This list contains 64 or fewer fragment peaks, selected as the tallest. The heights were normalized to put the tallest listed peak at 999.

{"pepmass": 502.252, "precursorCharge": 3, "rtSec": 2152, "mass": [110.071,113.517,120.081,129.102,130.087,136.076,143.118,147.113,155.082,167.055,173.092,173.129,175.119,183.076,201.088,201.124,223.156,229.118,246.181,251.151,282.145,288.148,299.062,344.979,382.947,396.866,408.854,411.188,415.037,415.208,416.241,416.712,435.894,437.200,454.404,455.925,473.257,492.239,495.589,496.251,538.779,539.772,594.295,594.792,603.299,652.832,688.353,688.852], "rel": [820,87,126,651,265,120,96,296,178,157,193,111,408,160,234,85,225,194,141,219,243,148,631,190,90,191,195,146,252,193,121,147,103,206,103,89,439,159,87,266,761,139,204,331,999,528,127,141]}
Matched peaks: 175.119 [y1]; 288.148 [y4^2]; 416.712 [y6^2]; 473.257 [y7^2]; 538.779 [y8^2]; 603.299 [y9^2]; 652.832 [y10^2]; 688.353 [y11^2]; 201.088 [b2]; 594.295 [y9-18^2]; 594.792 [y9-17^2]; 183.076 [b2-18]; 282.145 [b3-18]; 411.188 [b4-18]; 173.092 [a2]; 496.251 [precursor-18^3]; 201.124 [int VE-28]; 229.118 [int VE]; 688.852 [y11^2+i]
Putative peptide: EAVEMLKEERDR
Conf.: secure, 99%
Formula: C61H105N19O23S
Share of listed intensity explained: 48%
Protein's organism: Bacillus atrophaeus
Stretches of unproven order: K7-E8, E9-D11

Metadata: Sample species: Bacillus atrophaeus ATCC 9372. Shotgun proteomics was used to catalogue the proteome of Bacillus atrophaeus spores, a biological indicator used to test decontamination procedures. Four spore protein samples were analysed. Conditions of this sample: strain: ATCC 9372; material: spores; extract: SDS-PAGE single band, trypsin digest. Digestion was done with trypsin. Instrument: Q Exactive HF.